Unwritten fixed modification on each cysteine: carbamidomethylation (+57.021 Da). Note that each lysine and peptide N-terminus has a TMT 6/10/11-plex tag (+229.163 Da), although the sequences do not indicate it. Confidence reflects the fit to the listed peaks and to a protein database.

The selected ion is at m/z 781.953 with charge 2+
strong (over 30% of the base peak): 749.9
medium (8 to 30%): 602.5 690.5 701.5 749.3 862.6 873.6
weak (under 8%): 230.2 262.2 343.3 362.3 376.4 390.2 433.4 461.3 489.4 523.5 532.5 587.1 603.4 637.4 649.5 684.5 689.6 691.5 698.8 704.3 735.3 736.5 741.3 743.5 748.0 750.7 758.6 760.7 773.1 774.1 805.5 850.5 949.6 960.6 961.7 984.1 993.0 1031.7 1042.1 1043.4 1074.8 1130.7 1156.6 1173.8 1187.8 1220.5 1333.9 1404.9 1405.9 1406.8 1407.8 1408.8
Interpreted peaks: 376.4 (y1), 390.2 (b1), 433.4 (y2), 489.4 (b2), 532.5 (y3), 602.5 (b3), 690.5 (y5), 691.5 (y5 M+1), 701.5 (b4), 758.6 (b5), 773.1 (prec-18^2), 805.5 (y6), 862.6 (y7), 873.6 (b6), 960.6 (b7), 961.7 (y8), 1031.7 (b8), 1074.8 (y9), 1130.7 (b9), 1173.8 (y10), 1187.8 (b10)
Sequences that fit:
1) CVLVGDSAVGK (confidence 0.99)
Chemical formula: C62[13C]8H121N15[15N]2O20S | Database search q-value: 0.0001 | Taxon: Homo sapiens | Neutral mass: 1561.891 Da

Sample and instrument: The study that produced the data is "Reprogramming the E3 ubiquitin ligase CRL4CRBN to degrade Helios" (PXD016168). Source species: Homo sapiens. Experimental condition: run type: fraction series; strain: Jurkat; material: cells; health: T-cell acute lymphoblastic leukemia cell line; time: 4 hours; tmt channels: vehicle (DMSO) x3, ALV1 1 µM, ALV2 1 µM; fraction: 17. Protease: trypsin. The peptide ions were fragmented by CID; the mass spectrometer was Orbitrap Fusion Lumos. Low-resolution MS/MS; allow 0.5 m/z on fragment masses.